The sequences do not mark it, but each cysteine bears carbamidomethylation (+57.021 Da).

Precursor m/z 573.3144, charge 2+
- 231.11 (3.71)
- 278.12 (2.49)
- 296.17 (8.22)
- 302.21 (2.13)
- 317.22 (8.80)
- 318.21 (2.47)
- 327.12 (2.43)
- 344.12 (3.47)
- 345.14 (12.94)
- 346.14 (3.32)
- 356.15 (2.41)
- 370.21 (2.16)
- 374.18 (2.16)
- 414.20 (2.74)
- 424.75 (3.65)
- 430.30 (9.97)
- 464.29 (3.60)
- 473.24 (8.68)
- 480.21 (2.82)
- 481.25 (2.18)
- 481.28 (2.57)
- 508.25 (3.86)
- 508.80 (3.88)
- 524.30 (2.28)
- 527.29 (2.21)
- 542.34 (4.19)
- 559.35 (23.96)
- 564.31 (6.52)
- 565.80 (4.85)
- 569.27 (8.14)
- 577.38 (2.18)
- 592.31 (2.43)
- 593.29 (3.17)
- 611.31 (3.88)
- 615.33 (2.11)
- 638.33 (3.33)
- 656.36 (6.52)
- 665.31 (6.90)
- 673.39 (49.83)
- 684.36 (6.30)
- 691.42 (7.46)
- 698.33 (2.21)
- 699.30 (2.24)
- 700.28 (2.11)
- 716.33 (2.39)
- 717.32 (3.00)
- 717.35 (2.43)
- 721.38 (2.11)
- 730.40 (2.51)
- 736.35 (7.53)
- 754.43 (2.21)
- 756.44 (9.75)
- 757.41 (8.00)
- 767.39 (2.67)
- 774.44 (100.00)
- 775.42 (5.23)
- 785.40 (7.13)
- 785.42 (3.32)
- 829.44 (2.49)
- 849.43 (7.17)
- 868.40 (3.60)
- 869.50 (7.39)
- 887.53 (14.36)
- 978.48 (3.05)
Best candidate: [-17.0265]-QFITNELGLK
Confidence in the match: almost certain
Also possible: n/a
PTMs: cyclisation to pyroglutamate on the N-terminus
Error: +1.2 ppm
Explained peaks: a2 = 231.11; y3 = 317.22; internal-TNE = 345.14; internal-NELG = 414.20; y4 = 430.30; b4 = 473.24; y9-H2O(2+) = 508.80; y5 = 559.35; precursor-H2O(2+) = 564.31; b5-H2O = 569.27; y6-NH3 = 656.36; y6 = 673.39; b6-NH3 = 699.30; b6 = 716.33; y7-H2O = 756.44; y7-NH3 = 757.41; y7 = 774.44; y8 = 887.53

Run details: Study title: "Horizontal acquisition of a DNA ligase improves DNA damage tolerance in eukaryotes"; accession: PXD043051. The sample material stems from Adineta vaga. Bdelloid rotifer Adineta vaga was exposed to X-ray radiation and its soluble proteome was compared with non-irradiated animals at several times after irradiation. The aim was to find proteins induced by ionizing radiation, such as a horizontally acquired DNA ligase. The sample: material: whole animal soluble protein extract. The digest was prepared with trypsin. Tandem mass spectra were obtained on timsTOF Pro.